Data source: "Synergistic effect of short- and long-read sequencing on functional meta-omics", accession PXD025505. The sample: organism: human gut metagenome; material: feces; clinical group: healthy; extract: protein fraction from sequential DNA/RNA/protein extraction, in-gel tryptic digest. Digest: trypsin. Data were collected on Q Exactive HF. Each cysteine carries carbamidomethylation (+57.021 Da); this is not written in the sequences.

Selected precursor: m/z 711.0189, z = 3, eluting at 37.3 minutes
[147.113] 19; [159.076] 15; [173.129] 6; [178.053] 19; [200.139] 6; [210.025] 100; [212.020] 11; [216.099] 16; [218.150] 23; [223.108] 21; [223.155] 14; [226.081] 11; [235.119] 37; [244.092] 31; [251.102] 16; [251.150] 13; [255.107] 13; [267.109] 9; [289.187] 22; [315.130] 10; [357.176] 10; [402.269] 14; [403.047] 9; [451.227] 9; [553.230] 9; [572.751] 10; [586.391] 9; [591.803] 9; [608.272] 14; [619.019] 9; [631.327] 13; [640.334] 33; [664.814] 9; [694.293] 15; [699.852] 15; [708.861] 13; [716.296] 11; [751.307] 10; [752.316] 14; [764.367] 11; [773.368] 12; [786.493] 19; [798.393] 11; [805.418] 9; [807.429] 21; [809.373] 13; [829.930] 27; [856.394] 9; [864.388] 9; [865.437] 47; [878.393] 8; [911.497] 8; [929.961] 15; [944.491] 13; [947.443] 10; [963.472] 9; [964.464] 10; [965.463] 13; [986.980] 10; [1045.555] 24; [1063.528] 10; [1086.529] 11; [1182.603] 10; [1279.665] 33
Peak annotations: 147.113 y1+, 218.150 y2+, 289.187 y3+, 402.269 y4+, 586.391 y6+, 944.491 y10+, 1045.555 y11+, 1182.603 y12+, 591.803 y12++, 1279.665 y13+, 640.334 y13++, 708.861 y14++, 829.930 y16++, 865.437 y17++, 929.961 y18++, 986.980 y19++, 159.076 b2+, 200.139 y2-H2O+, 631.327 y13-H2O++, 699.852 y14-H2O++, 764.367 y15-H2O++, 255.107 b3-H2O+, 856.394 b17-H2O++, 216.099 internal TGG, 226.081 internal GGE-H2O, 244.092 internal GGE, 315.130 internal NEA, 451.227 internal ALEH
Best hit: GTNEALEHPHTGGEDALLAAK
P(correct): 99%
Modified residues: none
Calculated mass: 2130.0342 Da
Explained intensity: 47%
Backbone bonds with an ion: 14 of 20
Neutral mass: 2130.035 Da